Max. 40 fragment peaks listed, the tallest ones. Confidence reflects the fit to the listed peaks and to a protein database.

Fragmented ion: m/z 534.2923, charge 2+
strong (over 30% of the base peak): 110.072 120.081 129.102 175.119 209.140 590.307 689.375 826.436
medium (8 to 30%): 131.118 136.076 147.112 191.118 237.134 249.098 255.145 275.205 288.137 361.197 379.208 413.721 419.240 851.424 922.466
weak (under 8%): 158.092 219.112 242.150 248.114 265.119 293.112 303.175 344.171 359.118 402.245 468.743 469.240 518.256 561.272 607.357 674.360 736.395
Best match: LQHVGMVAGR
Confidence in the match: confident
Mods: none; Molecular formula: C45H78N16O12S; Calculated mass: 1066.5706 Da; Share of listed intensity explained: 54%; Cleavages seen: 6 of 9; Source protein: Fatty acid synthase subunit beta (cel-2, V5IMJ4); Location: 1656-1665; Species: Neurospora crassa
Explained peaks: 110.07 -> Imm-H, 158.09 -> y1-NH3, 175.12 -> y1, 209.14 -> int(HV-CO), 237.13 -> int(HV), 242.15 -> b2, 288.14 -> int(VGM), 303.18 -> y3, 361.20 -> b3-H2O, 379.21 -> b3, 402.25 -> y4, 413.72 -> y8^2, 469.24 -> y9-NH3^2, 590.31 -> y6, 689.38 -> y7, 826.44 -> y8

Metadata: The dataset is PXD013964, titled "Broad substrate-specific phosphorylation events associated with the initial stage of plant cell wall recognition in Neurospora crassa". organism=Neurospora crassa. Recorded for this sample: strain: FGSC 2489; genotype: wild type; medium: Vogel's salts, pre-grown on 2% sucrose; treatment: glucomannodextrins; dose: 2 mM; time: 2 minute. Enzyme: trypsin. Instrument used: Q Exactive.